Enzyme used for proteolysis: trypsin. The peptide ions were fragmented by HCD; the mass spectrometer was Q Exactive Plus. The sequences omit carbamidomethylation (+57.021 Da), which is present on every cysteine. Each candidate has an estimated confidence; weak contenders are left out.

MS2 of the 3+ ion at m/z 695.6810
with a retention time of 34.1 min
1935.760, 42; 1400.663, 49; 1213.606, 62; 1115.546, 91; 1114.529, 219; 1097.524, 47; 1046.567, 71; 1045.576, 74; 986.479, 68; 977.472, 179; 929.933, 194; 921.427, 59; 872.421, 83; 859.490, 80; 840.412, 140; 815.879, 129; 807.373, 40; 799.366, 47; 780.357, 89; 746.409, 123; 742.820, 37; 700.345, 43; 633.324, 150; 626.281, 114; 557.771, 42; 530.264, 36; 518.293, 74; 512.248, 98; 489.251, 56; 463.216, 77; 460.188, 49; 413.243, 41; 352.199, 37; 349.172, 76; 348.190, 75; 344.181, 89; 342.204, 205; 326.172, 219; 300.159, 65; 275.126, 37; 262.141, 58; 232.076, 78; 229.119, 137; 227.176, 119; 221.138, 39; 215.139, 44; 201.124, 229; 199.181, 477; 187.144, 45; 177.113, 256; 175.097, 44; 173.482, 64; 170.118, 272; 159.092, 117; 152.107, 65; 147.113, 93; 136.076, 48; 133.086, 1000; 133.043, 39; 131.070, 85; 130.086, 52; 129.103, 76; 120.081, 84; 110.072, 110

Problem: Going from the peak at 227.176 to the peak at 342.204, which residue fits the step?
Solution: Subtraction gives 115.028, which matches the residue mass of aspartate (D) (115.027).

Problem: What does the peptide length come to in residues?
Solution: Peptide length = 16 residues.

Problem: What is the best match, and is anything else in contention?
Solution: ILDIACWVHHK(hib)YNSDK
Probability: 90%
Runners-up: none in contention

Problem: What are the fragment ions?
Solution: 147.113 y1, 262.141 y2, 349.172 y3, 463.216 y4, 626.281 y5, 840.412 y6, 977.472 y7, 1114.529 y8, 557.771 y8++, 1213.606 y9, 700.345 y10++, 780.357 y11++, 815.879 y12++, 929.933 y14++, 986.479 y15++, 227.176 b2, 342.204 b3, 129.103 y1-H2O, 130.086 y1-NH3, 807.373 y12-NH3++, 921.427 y14-NH3++, 199.181 a2, 201.124 int. LD-CO, 229.119 int. LD, 232.076 int. AC, 275.126 int. HH, 300.159 int. DIA, 352.199 int. HK(hib), 413.243 int. LDIA, 460.188 int. DIAC, 110.072 imm. H, 133.043 imm. C(cam), 136.076 imm. Y, 159.092 imm. W

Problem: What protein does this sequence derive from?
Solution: Cathepsin D (Ctsd, P18242), residues 112 to 127.

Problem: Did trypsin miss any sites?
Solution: Zero.